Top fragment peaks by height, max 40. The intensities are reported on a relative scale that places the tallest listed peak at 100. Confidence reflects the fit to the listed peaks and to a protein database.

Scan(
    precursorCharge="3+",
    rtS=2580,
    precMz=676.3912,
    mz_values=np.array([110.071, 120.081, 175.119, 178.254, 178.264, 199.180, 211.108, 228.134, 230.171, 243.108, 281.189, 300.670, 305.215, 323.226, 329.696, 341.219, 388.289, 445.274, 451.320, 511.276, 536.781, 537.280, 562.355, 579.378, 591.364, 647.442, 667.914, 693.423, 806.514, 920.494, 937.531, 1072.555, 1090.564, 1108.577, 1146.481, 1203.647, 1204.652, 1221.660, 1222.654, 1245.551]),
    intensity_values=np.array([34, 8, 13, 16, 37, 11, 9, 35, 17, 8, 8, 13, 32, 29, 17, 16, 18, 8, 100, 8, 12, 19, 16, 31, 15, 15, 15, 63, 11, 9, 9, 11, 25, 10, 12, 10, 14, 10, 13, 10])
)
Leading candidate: VQLLHSQNTSLINQK(+304.21) (very high)
Modifications: a TMTpro tag on K15 | Calculated monoisotopic mass: 2026.1496 Da | Error: +1.1 ppm | Share of listed intensity explained: 61%
Fragment matches: Imm-H at 110.07, b2-NH3 at 211.11, b2 at 228.13, int(QN) at 243.11, intact tag at 305.22, b3 at 341.22, y1 at 451.32, b9 2+ at 511.28, y2-NH3 at 562.36, y2 at 579.38, b5 at 591.36, y3 at 693.42, y4 at 806.51, b8 at 920.49, b10-H2O at 1090.56, b10 at 1108.58, b11-H2O at 1203.65, b11-H2O M+1 at 1204.65, b11 at 1221.66, b11 M+1 at 1222.65

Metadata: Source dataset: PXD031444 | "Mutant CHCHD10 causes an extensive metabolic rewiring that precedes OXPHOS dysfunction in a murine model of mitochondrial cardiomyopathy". The sample was prepared from Mus musculus. Experimental condition: material: heart. Proteins were proteolysed with trypsin. Fragment spectra were generated by HCD and measured on Orbitrap Fusion Lumos.